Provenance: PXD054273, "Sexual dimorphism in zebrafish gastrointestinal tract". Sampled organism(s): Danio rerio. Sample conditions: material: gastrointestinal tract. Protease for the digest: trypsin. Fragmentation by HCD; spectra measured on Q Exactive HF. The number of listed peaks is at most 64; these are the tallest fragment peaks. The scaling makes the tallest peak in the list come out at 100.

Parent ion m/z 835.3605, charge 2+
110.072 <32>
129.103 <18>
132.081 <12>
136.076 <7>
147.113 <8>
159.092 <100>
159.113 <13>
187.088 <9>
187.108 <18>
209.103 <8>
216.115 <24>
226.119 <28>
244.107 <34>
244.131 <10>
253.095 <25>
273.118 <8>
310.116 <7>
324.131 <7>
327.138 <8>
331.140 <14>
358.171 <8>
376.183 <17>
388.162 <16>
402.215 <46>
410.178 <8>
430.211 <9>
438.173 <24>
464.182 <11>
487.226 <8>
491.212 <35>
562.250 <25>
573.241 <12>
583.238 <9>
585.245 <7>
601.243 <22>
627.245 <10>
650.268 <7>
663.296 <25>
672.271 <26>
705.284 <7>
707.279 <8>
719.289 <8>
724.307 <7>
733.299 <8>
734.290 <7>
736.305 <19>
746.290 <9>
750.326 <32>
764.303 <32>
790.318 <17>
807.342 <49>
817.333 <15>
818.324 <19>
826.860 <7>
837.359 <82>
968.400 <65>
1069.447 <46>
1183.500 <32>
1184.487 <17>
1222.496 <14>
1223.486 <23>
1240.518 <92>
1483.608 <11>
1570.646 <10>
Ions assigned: [(129.10, "y1-H2O"), (147.11, "y1"), (159.09, "Imm-W"), (159.11, "a2"), (187.11, "b2"), (216.12, "int(GW-CO)"), (226.12, "b3-H2O"), (244.11, "int(GW)"), (244.13, "b3"), (273.12, "int(GNT)"), (331.14, "int(SGW)"), (358.17, "y3-H2O"), (376.18, "y3"), (388.16, "int(SGWG)"), (402.22, "a4"), (410.18, "y8-H2O 2+"), (430.21, "b4"), (487.23, "b5"), (491.21, "y4"), (562.25, "y5"), (583.24, "y11-H2O 2+"), (663.30, "y6"), (705.28, "y13-NH3 2+"), (733.30, "y7-NH3"), (750.33, "y7"), (826.86, "parent-NH3 2+"), (837.36, "y8"), (968.40, "y9"), (1069.45, "y10"), (1183.50, "y11"), (1222.50, "y12-H2O"), (1223.49, "y12-NH3"), (1240.52, "y12"), (1483.61, "y14"), (1570.65, "y15")]
Assignment: VSGWGNTMSSTADS[Formyl]NK
P(correct): 0.90
Monoisotopic mass: 1668.7050 Da
Mass error: +0.9 ppm
Cleavages seen: 14 of 15
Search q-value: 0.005
Observed mass: 1668.706 Da